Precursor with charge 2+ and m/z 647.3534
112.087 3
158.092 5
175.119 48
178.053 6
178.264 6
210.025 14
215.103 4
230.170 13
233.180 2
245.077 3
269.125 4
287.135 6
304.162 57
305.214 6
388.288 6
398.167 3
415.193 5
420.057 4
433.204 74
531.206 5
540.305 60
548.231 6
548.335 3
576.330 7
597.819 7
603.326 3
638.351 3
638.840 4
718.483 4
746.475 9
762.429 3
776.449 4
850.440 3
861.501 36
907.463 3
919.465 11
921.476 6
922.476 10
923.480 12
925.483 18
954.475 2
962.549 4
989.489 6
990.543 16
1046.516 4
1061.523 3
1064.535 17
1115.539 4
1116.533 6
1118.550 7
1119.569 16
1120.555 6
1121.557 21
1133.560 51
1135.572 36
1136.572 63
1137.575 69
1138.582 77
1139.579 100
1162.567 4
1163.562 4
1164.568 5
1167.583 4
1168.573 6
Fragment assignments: 112.087 Imm-R-NH3 | 158.092 y1-NH3 | 175.119 y1 | 215.103 b2 | 287.135 y2-NH3 | 304.162 y2 | 305.214 cleaved tag | 415.193 y3-H2O | 433.204 y3 | 531.206 y4-NH3 | 540.305 y6 2+ | 548.231 y4 | 597.819 y7 2+ | 638.351 precursor-H2O 2+ | 638.840 precursor-NH3 2+ | 718.483 a4 | 746.475 b4 | 762.429 internal-DK(tmtpro)VD | 776.449 internal-K(tmtpro)VDE | 861.501 b5 | 962.549 a6 | 990.543 b6
Best candidate: VDK(tmtpro)VDEER
Confidence: firm
Mods: a TMTpro tag on K3
Elemental formula: C48[13C]7H93N13[15N]2O20
Monoisotopic mass: 1292.6897 Da
Precursor mass error: +2.0 ppm
Backbone bonds with an ion: 6 of 7
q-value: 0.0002
Protein match: Troponin I, cardiac muscle (Tnni3, P48787)
Position in protein: 105-112
Organism: Mus musculus

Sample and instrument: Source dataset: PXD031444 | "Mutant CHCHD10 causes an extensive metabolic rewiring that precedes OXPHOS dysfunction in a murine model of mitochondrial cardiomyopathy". Species sampled: Mus musculus. Sample conditions: material: heart. The digestion used trypsin. Data were collected with HCD fragmentation on Orbitrap Fusion Lumos.